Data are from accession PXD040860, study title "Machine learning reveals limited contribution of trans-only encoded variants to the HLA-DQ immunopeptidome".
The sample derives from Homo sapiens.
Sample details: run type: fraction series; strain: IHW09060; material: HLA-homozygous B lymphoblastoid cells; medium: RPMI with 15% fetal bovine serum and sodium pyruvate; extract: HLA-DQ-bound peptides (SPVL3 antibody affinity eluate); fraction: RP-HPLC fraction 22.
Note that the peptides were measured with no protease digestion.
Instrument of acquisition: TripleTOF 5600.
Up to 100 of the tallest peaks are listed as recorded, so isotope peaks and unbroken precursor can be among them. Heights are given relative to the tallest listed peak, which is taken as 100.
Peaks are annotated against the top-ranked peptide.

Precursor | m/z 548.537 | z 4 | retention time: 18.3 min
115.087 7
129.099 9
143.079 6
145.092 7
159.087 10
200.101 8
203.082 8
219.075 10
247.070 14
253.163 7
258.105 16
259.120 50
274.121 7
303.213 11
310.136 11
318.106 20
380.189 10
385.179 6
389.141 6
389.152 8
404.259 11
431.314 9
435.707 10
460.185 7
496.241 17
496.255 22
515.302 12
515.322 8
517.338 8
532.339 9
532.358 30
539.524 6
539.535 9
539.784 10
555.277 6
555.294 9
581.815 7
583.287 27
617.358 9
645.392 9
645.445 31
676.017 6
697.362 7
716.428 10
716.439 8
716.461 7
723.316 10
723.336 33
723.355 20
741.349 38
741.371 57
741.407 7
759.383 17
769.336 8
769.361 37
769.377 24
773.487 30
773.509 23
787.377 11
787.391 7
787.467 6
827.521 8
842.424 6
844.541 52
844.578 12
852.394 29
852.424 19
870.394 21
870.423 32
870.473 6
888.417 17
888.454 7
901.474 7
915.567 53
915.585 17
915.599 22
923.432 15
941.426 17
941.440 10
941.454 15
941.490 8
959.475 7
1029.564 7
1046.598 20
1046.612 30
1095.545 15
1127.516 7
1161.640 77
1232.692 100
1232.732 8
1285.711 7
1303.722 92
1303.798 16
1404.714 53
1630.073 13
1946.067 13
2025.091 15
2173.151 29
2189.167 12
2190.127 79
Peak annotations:
303.213	y2
431.314	y3
532.358	y4
645.445	y5
773.509	y6
844.541	y7
915.567	y8
1046.612	y9
1161.640	y10
1232.692	y11
1303.722	y12
1404.714	y13
787.377	b6
888.417	b7
959.475	b8
515.322	y4-NH3
827.521	y7-NH3
1029.564	y9-NH3
515.302	y9-NH3^2
1285.711	y12-H2O
787.391	y14-NH3^2
496.255	b4-H2O
583.287	b5-H2O
769.361	b6-H2O
385.179	b6-H2O^2
870.423	b7-H2O
435.707	b7-H2O^2
941.454	b8-H2O
1127.516	b10-H2O
759.383	a6
115.087	AA-CO internal
143.079	AA internal
200.101	AQ internal
203.082	MA internal
258.105	AAD internal
274.121	SW internal
389.152	AADM internal
Top candidate: EDLRSWTAADMAAQITKRK
Match probability: 99%
Next best: n/a
Formula: C93H155N29O30S; Monoisotopic mass: 2190.1215 Da; Explained intensity: 48%; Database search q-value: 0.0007; Precursor neutral mass: 2190.119 Da